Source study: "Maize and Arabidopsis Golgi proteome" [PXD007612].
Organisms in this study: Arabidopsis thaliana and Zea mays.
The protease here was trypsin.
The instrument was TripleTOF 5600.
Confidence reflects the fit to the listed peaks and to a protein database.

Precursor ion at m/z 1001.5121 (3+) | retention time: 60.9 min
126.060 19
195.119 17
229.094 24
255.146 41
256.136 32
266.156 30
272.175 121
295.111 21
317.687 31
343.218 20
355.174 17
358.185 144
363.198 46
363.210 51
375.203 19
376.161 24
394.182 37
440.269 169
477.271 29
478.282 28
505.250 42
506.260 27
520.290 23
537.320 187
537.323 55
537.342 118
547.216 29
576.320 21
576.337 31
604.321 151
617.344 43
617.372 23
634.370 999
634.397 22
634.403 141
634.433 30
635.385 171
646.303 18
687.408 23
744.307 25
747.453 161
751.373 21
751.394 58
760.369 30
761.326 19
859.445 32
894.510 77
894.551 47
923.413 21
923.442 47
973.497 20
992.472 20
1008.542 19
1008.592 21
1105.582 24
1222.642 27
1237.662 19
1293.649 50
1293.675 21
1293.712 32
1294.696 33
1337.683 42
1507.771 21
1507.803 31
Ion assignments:
m/z 634.370: y6
m/z 537.320: y5
m/z 440.269: y4
m/z 747.453: y7
m/z 604.321: int PLM[+15.9949]FV
m/z 358.185: int PLM[+15.9949]
m/z 272.175: y2
m/z 894.510: y8
m/z 751.394: int PLM[+15.9949]FVF
m/z 363.210: int PPPA
m/z 617.344: y6-NH3
m/z 505.250: int PLM[+15.9949]F
m/z 255.146: y2-NH3
m/z 394.182: int M[+15.9949]FV
m/z 1294.696: y12 13C
m/z 256.136: b3-H2O
m/z 859.445: b8-H2O
m/z 317.687: y6^2
m/z 760.369: b7-H2O
m/z 506.260: int PLM[+15.9949]F 13C
m/z 376.161: int NNF
m/z 229.094: int NN
m/z 1105.582: y10-NH3
m/z 520.290: y5-NH3
m/z 295.111: int M[+15.9949]F
m/z 1293.675: y12
m/z 1507.771: y14
m/z 343.218: y3
m/z 375.203: int NFL
m/z 1008.542: y9
Top candidate: SSVPLM[+15.9949]FVFGDSLVDVGNNNFLPPPAPR
Posterior probability: 0.90
Modifications: oxidation on M6
Share of listed intensity explained: 67%
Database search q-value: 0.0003
Observed mass: 3001.514 Da
Residues whose order the peaks leave open: S1-V14, D15-V16, G17-N19, P27-R28